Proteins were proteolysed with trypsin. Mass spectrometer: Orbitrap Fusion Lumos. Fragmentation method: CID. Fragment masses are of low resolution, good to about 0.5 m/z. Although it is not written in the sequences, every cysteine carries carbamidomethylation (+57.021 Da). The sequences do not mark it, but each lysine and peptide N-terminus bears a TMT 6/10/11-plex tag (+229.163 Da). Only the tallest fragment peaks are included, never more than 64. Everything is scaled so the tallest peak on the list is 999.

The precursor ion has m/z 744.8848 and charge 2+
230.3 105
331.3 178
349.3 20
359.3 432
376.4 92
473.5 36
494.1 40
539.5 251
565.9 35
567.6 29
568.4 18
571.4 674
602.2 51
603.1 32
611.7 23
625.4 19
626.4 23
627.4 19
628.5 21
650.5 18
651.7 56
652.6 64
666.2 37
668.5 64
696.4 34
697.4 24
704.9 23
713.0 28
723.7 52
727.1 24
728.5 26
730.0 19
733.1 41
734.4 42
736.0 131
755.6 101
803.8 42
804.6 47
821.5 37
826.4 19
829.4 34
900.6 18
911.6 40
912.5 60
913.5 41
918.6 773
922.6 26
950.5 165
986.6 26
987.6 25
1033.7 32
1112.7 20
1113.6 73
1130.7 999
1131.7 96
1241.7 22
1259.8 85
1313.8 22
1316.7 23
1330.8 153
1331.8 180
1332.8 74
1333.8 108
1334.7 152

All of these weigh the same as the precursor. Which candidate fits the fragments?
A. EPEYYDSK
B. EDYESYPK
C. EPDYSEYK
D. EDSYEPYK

EPDYSEYK, labeled C. b and y ions with a match: 7 for A, 7 for B, 14 for C and 7 for D.

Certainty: near certain, 99%
Ions assigned: y7 = 1130.7, y5 = 918.6, b3 = 571.4, b1 = 359.3, y2 = 539.5, a1 = 331.3, b6 = 950.5, precursor-H2O++ = 736.0, y4 = 755.6, y7 iso1 = 1131.7, y1 = 376.4, y3 = 668.5, b4 = 734.4, b5 = 821.5, y7++ = 565.9, y6 = 1033.7, a6 = 922.6, y7-H2O = 1112.7, y5-H2O = 900.6, y3-H2O = 650.5